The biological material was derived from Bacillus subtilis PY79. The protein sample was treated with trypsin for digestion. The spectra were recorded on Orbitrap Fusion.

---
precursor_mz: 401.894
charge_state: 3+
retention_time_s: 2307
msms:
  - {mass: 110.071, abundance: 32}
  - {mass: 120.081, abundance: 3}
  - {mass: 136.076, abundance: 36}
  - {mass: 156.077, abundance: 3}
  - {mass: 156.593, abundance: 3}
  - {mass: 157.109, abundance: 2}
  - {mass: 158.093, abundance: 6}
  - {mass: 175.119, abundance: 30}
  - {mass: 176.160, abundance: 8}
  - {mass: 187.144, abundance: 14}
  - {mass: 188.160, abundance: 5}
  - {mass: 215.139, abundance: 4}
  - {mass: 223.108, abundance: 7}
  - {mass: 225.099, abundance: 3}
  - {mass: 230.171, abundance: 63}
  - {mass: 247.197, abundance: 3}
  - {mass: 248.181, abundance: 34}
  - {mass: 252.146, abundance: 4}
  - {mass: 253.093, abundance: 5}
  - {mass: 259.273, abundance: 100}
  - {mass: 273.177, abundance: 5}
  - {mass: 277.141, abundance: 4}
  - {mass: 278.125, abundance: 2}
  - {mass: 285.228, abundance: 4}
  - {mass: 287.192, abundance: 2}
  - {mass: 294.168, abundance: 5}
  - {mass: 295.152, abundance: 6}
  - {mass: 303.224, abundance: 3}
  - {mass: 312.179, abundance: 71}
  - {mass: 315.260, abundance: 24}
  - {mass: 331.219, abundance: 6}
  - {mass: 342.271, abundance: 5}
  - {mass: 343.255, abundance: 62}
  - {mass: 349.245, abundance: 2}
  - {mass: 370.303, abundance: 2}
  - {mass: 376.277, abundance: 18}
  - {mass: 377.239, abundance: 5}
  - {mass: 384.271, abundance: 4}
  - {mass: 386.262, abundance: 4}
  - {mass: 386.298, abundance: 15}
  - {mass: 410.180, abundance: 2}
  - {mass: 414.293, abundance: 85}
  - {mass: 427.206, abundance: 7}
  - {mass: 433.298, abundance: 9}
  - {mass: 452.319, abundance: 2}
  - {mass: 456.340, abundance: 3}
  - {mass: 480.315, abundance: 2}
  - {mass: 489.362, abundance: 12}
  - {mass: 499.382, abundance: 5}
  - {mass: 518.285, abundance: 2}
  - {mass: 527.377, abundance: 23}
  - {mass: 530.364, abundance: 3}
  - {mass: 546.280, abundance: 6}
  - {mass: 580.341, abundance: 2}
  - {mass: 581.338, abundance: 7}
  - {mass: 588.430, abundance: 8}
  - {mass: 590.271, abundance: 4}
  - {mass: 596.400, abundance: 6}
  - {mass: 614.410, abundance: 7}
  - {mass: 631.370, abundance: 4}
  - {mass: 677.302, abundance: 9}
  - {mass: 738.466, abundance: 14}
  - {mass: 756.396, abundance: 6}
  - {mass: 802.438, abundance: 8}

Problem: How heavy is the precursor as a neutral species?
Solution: From (m/z − 1.00728) × 3 we get 1202.660 Da.

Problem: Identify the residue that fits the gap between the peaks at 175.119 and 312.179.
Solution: Gap: 137.060 | Match: histidine (H) | Residue mass: 137.059

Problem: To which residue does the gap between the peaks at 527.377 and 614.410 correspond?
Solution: Subtraction gives 87.033, which matches the residue mass of serine (S) (87.032).

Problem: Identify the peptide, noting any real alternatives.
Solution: [+229.1629]-IALSYDHR (prob. 0.99)

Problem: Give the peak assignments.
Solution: imm H at 110.071, imm Y at 136.076, y2 2+ at 156.593, y1-H2O at 157.109, y1-NH3 at 158.093, y1 at 175.119, DH-CO internal at 225.099, intact tag at 230.171, DH internal at 253.093, y2-H2O at 294.168, y2-NH3 at 295.152, y2 at 312.179, a1 at 315.260, b1 at 343.255, a2 at 386.298, y3-NH3 at 410.180, b2 at 414.293, y3 at 427.206, a3 at 499.382, b3 at 527.377, y4 at 590.271, b4-H2O at 596.400, b4 at 614.410, y5 at 677.302